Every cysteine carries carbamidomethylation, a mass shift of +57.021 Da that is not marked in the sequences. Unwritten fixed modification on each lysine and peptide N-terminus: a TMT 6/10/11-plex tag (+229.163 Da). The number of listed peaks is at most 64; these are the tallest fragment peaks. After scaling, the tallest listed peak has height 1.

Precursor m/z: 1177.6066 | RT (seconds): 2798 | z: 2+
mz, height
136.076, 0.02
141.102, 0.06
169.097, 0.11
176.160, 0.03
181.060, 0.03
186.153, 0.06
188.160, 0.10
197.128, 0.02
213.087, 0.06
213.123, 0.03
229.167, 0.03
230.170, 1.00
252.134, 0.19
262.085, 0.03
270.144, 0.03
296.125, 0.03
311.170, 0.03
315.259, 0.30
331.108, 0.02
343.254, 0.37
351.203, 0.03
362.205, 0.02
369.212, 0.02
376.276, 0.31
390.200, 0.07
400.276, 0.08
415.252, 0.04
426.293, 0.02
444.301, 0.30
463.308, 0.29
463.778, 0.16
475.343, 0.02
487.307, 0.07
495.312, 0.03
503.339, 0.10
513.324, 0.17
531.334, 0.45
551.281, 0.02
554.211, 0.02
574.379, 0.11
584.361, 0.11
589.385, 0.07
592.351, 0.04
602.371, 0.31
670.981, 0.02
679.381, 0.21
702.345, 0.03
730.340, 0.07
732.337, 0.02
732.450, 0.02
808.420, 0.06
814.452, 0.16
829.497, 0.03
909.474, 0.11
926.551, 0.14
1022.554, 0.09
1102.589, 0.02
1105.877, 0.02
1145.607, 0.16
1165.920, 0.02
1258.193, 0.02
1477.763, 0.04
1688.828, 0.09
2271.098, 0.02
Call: ITSAPDM(ox)EEILTESESK, confident, 99%
Calculated mass: 2353.1976 Da | Precursor error: +0.4 ppm | Explained intensity: 72% | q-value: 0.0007 | Protein's organism: Mus musculus
Matched peaks:
m/z 141.10: internal AP-28
m/z 169.10: internal AP
m/z 213.09: internal PD
m/z 230.17: cleaved tag
m/z 315.26: a1
m/z 343.25: b1
m/z 376.28: y1
m/z 426.29: b2-18
m/z 444.30: b2
m/z 463.31: y2
m/z 503.34: a3
m/z 513.32: b3-18
m/z 531.33: b3
m/z 574.38: a4
m/z 584.36: b4-18
m/z 592.35: y3
m/z 602.37: b4
m/z 679.38: y4
m/z 808.42: y5
m/z 814.45: b6
m/z 909.47: y6
m/z 1022.55: y7
m/z 1145.61: p-64^2

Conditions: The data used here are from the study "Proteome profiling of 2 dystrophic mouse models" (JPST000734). The sample was prepared from Mus musculus. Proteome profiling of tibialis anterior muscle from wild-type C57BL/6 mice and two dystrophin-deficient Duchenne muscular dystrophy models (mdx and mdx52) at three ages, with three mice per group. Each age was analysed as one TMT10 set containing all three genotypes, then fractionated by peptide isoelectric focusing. Recorded for this sample: strain: C57BL/6 background; material: tibialis anterior muscle; health: mixed: healthy and Duchenne muscular dystrophy models; time: 80 weeks of age; multiplexed genotypes: wild type, mdx, mdx52 (3 mice each); fraction: IEF fraction 14. Protease used: trypsin. MS/MS on Q Exactive, fragmentation by HCD.